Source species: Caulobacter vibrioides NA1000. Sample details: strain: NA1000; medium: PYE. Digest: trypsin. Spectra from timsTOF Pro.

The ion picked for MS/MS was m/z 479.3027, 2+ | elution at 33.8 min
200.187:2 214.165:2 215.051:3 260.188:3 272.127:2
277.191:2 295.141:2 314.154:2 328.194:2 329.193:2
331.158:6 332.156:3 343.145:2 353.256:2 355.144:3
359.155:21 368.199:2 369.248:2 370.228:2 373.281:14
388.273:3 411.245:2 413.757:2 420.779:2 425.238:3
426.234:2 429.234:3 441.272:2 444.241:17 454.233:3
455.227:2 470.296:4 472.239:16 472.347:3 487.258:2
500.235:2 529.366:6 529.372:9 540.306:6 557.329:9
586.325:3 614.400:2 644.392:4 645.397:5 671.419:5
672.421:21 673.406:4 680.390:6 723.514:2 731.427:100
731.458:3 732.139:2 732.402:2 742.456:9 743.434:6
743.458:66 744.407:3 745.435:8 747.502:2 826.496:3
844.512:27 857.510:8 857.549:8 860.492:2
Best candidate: ILSDGVILK
Confidence: 0.99
Molecular formula: C44H80N10O13; Calculated mass: 956.5906 Da; Intensity explained: 41%; Precursor neutral mass: 956.591 Da; Residues the ladder does not order: I7-K9
Matched peaks:
200.187:2(?) 214.165:2(?) 215.051:3(?) 260.188:3(?) 272.127:2(?)
277.191:2(?) 295.141:2(?) 314.154:2(?) 328.194:2(?) 329.193:2(?)
331.158:6(?) 332.156:3(?) 343.145:2(?) 353.256:2(?) 355.144:3(?)
359.155:21(int. SDGV) 368.199:2(?) 369.248:2(?) 370.228:2(?) 373.281:14(y3)
388.273:3(?) 411.245:2(?) 413.757:2(y8-H2O++) 420.779:2(?) 425.238:3(?)
426.234:2(?) 429.234:3(b4) 441.272:2(?) 444.241:17(?) 454.233:3(?)
455.227:2(?) 470.296:4(precursor-H2O++) 472.239:16(?) 472.347:3(y4) 487.258:2(?)
500.235:2(?) 529.366:6(?) 529.372:9(y5) 540.306:6(?) 557.329:9(?)
586.325:3(?) 614.400:2(?) 644.392:4(y6) 645.397:5(?) 671.419:5(?)
672.421:21(?) 673.406:4(?) 680.390:6(b7-H2O) 723.514:2(?) 731.427:100(y7)
731.458:3(?) 732.139:2(?) 732.402:2(?) 742.456:9(?) 743.434:6(?)
743.458:66(?) 744.407:3(?) 745.435:8(?) 747.502:2(?) 826.496:3(y8-H2O)
844.512:27(y8) 857.510:8(?) 857.549:8(?) 860.492:2(?)